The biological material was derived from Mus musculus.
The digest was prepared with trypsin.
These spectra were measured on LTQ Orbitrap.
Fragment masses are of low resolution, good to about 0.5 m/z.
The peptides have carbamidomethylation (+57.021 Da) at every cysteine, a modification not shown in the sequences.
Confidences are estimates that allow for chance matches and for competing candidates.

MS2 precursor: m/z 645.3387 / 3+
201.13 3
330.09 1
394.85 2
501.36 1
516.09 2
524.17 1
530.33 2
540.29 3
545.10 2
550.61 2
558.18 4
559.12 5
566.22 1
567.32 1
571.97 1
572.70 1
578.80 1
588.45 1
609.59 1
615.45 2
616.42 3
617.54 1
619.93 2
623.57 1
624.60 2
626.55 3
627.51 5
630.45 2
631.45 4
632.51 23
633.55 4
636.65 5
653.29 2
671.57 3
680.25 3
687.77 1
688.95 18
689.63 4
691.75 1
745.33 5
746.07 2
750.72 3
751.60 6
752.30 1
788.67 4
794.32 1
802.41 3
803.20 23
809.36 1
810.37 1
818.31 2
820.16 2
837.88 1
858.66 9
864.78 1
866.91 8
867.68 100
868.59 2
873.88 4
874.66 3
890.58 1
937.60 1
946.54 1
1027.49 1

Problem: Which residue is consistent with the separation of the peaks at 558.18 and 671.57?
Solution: The gap amounts to 113.39; the matching residue is leucine or isoleucine (L/I) at residue mass 113.08.

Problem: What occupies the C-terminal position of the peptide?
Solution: It is lysine (K).

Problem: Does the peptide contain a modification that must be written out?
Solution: Yes - a heavy SILAC label on K17.

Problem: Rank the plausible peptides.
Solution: SLEDLIFQSLPENASHK[Label:13C(6)] [99%]

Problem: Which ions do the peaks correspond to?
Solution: b2 201.13 | b5-H2O 540.29 | b5 558.18 | y10 2+ 559.12 | y11 2+ 632.51 | b6 671.57 | y12 2+ 688.95 | y7 788.67 | y14 2+ 803.20 | y15-H2O 2+ 858.66 | y15 2+ 867.68